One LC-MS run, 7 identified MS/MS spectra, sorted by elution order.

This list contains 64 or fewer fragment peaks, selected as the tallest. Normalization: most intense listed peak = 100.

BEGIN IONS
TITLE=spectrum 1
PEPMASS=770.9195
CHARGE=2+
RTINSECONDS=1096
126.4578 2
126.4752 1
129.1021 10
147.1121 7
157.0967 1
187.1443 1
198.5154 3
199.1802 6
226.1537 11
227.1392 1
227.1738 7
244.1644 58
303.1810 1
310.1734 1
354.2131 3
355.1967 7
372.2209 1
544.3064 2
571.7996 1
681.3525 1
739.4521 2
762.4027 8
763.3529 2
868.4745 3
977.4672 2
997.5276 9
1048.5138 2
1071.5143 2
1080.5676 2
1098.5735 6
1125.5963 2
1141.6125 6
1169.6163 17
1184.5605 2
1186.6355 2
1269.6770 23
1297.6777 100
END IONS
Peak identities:
| m/z | ion |
|---|---|
| 129.1021 | y1-H2O |
| 147.1121 | y1 |
| 199.1802 | a2 |
| 226.1537 | y2-H2O |
| 227.1392 | y2-NH3 |
| 227.1738 | b2 |
| 244.1644 | y2 |
| 354.2131 | y3-H2O |
| 355.1967 | y3-NH3 |
| 372.2209 | y3 |
| 544.3064 | y5 |
| 739.4521 | b6 |
| 762.4027 | precursor-NH3^2 |
| 868.4745 | b7 |
| 997.5276 | b8 |
| 1080.5676 | b9-H2O |
| 1098.5735 | b9 |
| 1141.6125 | a10 |
| 1169.6163 | b10 |
| 1184.5605 | y10-NH3 |
| 1269.6770 | a11 |
| 1297.6777 | b11 |
First choice: ILIQRDEETAQPK (near certain)
Mods: none; Theoretical neutral mass: 1539.8257 Da; Precursor error: -0.8 ppm; Observed mass: 1539.824 Da

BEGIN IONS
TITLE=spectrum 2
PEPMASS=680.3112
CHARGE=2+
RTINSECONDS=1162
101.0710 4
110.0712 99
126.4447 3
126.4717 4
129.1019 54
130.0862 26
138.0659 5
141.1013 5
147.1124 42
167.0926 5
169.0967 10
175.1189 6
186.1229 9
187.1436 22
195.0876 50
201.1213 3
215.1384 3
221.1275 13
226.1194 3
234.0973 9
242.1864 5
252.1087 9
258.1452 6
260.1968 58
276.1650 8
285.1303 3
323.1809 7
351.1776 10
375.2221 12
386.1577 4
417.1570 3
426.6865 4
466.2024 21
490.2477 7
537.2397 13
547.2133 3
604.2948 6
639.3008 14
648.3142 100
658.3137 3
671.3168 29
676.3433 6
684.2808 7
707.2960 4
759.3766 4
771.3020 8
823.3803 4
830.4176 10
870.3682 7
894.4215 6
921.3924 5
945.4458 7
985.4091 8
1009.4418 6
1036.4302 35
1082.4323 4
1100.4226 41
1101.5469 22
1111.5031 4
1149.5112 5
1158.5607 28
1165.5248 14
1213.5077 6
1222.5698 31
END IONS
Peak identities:
| m/z | ion |
|---|---|
| 110.0712 | imm. H |
| 129.1019 | y1-H2O |
| 130.0862 | y1-NH3 |
| 147.1124 | y1 |
| 167.0926 | a2 |
| 195.0876 | b2 |
| 234.0973 | b3-H2O |
| 242.1864 | y2-H2O |
| 252.1087 | b3 |
| 260.1968 | y2 |
| 323.1809 | a4 |
| 351.1776 | b4 |
| 375.2221 | y3 |
| 386.1577 | b8^2 |
| 417.1570 | internal SVDD |
| 426.6865 | b9-H2O^2 |
| 466.2024 | b5 |
| 490.2477 | y4 |
| 537.2397 | b6 |
| 648.3142 | precursor-CH4SO^2 |
| 671.3168 | precursor-H2O^2 |
| 676.3433 | y6 |
| 684.2808 | b7 |
| 771.3020 | b8 |
| 823.3803 | y7 |
| 830.4176 | y8-CH4SO |
| 870.3682 | b9 |
| 894.4215 | y8 |
| 945.4458 | y9-CH4SO |
| 985.4091 | b10 |
| 1009.4418 | y9 |
| 1036.4302 | b11-CH4SO |
| 1082.4323 | b11-H2O |
| 1100.4226 | b11 |
| 1149.5112 | b12-CH4SO |
| 1158.5607 | y12-CH4SO |
| 1165.5248 | y11 |
| 1213.5077 | b12 |
| 1222.5698 | y12 |
First choice: HGGVDAM[Oxidation]SVDDLK (near certain)
Mods: oxidation on M7; Theoretical neutral mass: 1358.6136 Da; Precursor error: -4.3 ppm; Observed mass: 1358.608 Da

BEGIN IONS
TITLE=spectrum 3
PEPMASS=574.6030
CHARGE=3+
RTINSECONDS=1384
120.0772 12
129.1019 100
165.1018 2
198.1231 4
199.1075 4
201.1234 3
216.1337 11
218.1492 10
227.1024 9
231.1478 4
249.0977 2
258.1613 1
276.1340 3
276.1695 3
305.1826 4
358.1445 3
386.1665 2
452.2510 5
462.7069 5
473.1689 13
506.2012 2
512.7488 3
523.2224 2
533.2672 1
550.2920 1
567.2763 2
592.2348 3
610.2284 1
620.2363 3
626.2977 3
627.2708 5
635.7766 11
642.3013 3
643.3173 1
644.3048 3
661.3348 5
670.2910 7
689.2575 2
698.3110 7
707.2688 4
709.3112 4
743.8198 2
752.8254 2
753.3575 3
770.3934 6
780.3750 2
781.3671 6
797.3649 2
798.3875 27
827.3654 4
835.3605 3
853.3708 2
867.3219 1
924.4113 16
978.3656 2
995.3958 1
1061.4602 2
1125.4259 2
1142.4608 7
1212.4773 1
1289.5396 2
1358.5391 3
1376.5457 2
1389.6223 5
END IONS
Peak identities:
| m/z | ion |
|---|---|
| 129.1019 | y1-H2O |
| 201.1234 | y2-NH3 |
| 218.1492 | y2 |
| 276.1340 | b2 |
| 642.3013 | a5 |
| 670.2910 | b5 |
| 743.8198 | b12-H2O^2 |
| 752.8254 | b12^2 |
| 1125.4259 | b9-NH3 |
| 1142.4608 | b9 |
| 1289.5396 | b10 |
| 1358.5391 | b11-H2O |
| 1376.5457 | b11 |
First choice: FQEQHPEMDFSKAK (very likely)
Mods: none; Theoretical neutral mass: 1720.7879 Da; Precursor error: -0.4 ppm; Observed mass: 1720.787 Da

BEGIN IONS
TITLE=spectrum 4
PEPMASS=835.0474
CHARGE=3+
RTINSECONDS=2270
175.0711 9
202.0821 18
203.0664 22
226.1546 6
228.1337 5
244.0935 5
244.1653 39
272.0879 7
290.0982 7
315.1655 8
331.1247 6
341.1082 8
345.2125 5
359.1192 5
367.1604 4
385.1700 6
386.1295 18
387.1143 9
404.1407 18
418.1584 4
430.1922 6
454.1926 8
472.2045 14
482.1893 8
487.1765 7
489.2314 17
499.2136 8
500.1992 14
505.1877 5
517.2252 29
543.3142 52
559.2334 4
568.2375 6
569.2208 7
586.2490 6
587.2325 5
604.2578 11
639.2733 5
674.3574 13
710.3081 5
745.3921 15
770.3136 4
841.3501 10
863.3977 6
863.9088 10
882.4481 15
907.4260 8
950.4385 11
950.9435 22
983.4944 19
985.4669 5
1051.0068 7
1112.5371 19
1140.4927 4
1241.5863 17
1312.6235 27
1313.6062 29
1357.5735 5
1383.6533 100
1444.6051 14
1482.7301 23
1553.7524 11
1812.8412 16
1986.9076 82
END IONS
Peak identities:
| m/z | ion |
|---|---|
| 175.0711 | a2 |
| 202.0821 | internal SN |
| 203.0664 | b2 |
| 226.1546 | y2-H2O |
| 228.1337 | internal NL |
| 244.0935 | internal GDA |
| 244.1653 | y2 |
| 272.0879 | b3-H2O |
| 290.0982 | b3 |
| 315.1655 | internal SNL |
| 331.1247 | internal SGDA |
| 345.2125 | y3 |
| 386.1295 | b4-H2O |
| 387.1143 | b4-NH3 |
| 404.1407 | b4 |
| 430.1922 | internal DSNL |
| 489.2314 | a5 |
| 499.2136 | b5-H2O |
| 500.1992 | b5-NH3 |
| 517.2252 | b5 |
| 543.3142 | y5 |
| 586.2490 | b6-H2O |
| 587.2325 | b6-NH3 |
| 604.2578 | b6 |
| 674.3574 | y6 |
| 745.3921 | y7 |
| 882.4481 | y8 |
| 950.4385 | y19^2 |
| 950.9435 | y19^2 iso1 |
| 983.4944 | y9 |
| 1112.5371 | y10 |
| 1241.5863 | y11 |
| 1312.6235 | y12 |
| 1383.6533 | y13 |
| 1482.7301 | y14 |
| 1553.7524 | y15 |
| 1812.8412 | y18 |
| 1986.9076 | y20 |
First choice: SDSNLSSSGDAVAAEETHAMPTTPK (near certain)
Mods: none; Theoretical neutral mass: 2502.1180 Da; Precursor error: +0.9 ppm; Observed mass: 2502.120 Da

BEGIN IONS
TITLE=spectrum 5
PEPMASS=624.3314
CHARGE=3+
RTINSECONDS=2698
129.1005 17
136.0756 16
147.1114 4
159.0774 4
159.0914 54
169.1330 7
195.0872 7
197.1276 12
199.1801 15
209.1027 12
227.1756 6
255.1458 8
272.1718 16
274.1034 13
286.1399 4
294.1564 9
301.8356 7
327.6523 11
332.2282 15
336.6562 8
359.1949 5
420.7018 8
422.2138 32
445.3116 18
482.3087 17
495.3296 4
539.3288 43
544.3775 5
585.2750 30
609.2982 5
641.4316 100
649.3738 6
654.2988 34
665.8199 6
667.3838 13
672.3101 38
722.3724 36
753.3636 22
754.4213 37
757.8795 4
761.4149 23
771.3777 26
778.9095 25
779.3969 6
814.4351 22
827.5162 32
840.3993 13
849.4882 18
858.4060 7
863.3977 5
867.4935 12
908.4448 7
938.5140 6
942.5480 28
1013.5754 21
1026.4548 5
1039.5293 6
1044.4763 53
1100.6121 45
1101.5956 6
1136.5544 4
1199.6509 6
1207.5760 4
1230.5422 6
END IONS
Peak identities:
| m/z | ion |
|---|---|
| 129.1005 | y1-H2O |
| 136.0756 | imm. Y |
| 147.1114 | y1 |
| 159.0774 | internal SA |
| 159.0914 | imm. W |
| 169.1330 | internal PV-CO |
| 195.0872 | b2 |
| 197.1276 | internal PV |
| 274.1034 | internal SAD |
| 294.1564 | b3 |
| 327.6523 | b6-H2O^2 |
| 332.2282 | y3 |
| 336.6562 | b6^2 |
| 420.7018 | b8-H2O^2 |
| 422.2138 | b4 |
| 445.3116 | y4 |
| 495.3296 | internal PVLGK |
| 544.3775 | y5 |
| 585.2750 | b5 |
| 641.4316 | y6 |
| 654.2988 | b6-H2O |
| 672.3101 | b6 |
| 753.3636 | b7-H2O |
| 771.3777 | b7 |
| 827.5162 | y7 |
| 840.3993 | b8-H2O |
| 858.4060 | b8 |
| 942.5480 | y8 |
| 1013.5754 | y9 |
| 1026.4548 | b10-H2O |
| 1044.4763 | b10 |
| 1100.6121 | y10 |
| 1230.5422 | b11 |
First choice: HGVQYSVSADWPVLGKK (near certain)
Mods: none; Theoretical neutral mass: 1869.9737 Da; Precursor error: -0.7 ppm; Observed mass: 1869.972 Da
Likely also present: LIGHAQAGREPSPELALSQGPIPR (4+, m/z 624.34): b2 227.1756, y2 272.1718, y4 482.3087, y5 539.3288, y6 667.3838, y7 754.4213

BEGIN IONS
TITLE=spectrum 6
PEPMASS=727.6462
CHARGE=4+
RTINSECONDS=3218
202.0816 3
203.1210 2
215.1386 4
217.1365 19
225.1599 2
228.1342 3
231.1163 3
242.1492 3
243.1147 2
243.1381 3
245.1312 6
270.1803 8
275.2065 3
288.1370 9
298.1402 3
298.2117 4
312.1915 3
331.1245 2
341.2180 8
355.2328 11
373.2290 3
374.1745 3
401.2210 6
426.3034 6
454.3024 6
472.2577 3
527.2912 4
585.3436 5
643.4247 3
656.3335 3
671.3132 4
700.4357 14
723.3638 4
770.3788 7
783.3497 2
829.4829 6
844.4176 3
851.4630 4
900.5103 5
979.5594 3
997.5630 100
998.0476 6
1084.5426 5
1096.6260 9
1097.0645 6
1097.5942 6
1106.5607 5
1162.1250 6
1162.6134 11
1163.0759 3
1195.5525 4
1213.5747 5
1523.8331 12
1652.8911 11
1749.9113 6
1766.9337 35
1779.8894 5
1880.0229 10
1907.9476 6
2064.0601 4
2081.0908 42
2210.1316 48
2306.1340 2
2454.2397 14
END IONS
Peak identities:
| m/z | ion |
|---|---|
| 202.0816 | internal SN |
| 203.1210 | internal VM-CO |
| 215.1386 | y6^3 |
| 217.1365 | internal MI-CO |
| 228.1342 | internal NI |
| 231.1163 | internal VM |
| 245.1312 | internal MI |
| 270.1803 | internal IGV |
| 275.2065 | y2 |
| 288.1370 | internal GVM |
| 298.1402 | internal PAE |
| 298.2117 | b3 |
| 331.1245 | internal ESN |
| 355.2328 | b4 |
| 374.1745 | internal MIE |
| 401.2210 | internal IGVM |
| 426.3034 | a5 |
| 454.3024 | b5 |
| 585.3436 | b6 |
| 643.4247 | y6 |
| 700.4357 | y7 |
| 829.4829 | y8 |
| 900.5103 | y9 |
| 979.5594 | y10-H2O |
| 997.5630 | y10 |
| 1096.6260 | y11 |
| 1097.0645 | y21-NH3^2 |
| 1162.1250 | y22^2 |
| 1523.8331 | y15 |
| 1652.8911 | y16 |
| 1749.9113 | y17-NH3 |
| 1766.9337 | y17 |
| 1880.0229 | y18 |
| 2064.0601 | y20-NH3 |
| 2081.0908 | y20 |
| 2210.1316 | y21 |
| 2454.2397 | y23 |
First choice: AIIGVMIESNINEGNQKVPAEGPSALKK (near certain)
Mods: none; Theoretical neutral mass: 2906.5535 Da; Precursor error: +0.7 ppm; Observed mass: 2906.556 Da

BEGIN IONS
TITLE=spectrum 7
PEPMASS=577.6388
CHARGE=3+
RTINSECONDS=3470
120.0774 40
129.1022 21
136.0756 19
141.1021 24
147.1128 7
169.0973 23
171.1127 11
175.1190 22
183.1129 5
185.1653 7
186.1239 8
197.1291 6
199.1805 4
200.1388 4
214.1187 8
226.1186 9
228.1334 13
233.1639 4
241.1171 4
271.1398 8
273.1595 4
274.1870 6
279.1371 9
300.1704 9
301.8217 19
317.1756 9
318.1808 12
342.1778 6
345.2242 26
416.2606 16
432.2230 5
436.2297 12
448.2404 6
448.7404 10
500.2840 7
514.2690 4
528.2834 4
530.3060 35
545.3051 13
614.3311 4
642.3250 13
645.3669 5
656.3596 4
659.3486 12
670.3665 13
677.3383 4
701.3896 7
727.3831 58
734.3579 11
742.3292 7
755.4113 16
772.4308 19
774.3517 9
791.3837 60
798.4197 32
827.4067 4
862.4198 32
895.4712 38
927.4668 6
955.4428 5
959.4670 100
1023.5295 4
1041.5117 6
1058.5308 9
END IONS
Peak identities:
| m/z | ion |
|---|---|
| 141.1021 | internal AP-CO |
| 169.0973 | internal AP |
| 171.1127 | b2 |
| 175.1190 | y1 |
| 186.1239 | internal NV-CO |
| 200.1388 | internal IN-CO |
| 214.1187 | internal NV |
| 226.1186 | internal GAP |
| 228.1334 | internal IN |
| 271.1398 | internal NVG |
| 274.1870 | y2 |
| 300.1704 | b3-H2O |
| 318.1808 | b3 |
| 342.1778 | internal NVGA |
| 345.2242 | y3 |
| 416.2606 | y4 |
| 432.2230 | internal GFIN |
| 528.2834 | b5-NH3 |
| 530.3060 | y5 |
| 545.3051 | b5 |
| 670.3665 | y7-CH4SO |
| 677.3383 | y6 |
| 701.3896 | b7 |
| 727.3831 | y8-CH4SO |
| 734.3579 | y7 |
| 755.4113 | b8-NH3 |
| 772.4308 | b8 |
| 774.3517 | y8-NH3 |
| 791.3837 | y8 |
| 798.4197 | y9-CH4SO |
| 862.4198 | y9 |
| 895.4712 | y10-CH4SO |
| 959.4670 | y10 |
| 1023.5295 | y12-CH4SO |
First choice: IGFINVGAPAGGM[Oxidation]NAAVR (near certain)
Mods: oxidation on M13; Theoretical neutral mass: 1729.8934 Da; Precursor error: +0.7 ppm; Observed mass: 1729.895 Da

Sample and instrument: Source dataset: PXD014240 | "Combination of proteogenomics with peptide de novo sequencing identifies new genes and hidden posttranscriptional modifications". Taxonomy: Sordaria macrospora. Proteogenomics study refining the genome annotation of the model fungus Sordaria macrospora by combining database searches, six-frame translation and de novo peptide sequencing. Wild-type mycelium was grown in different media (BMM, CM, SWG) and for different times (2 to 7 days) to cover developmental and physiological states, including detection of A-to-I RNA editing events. Sample details: strain: R19027 (wild type); genotype: wild type; genome: PRJNA391581; material: mycelium; time: 7 days; medium: BMM liquid medium; method: trypsin digestion, pH 8. The proteins underwent trypsin digestion.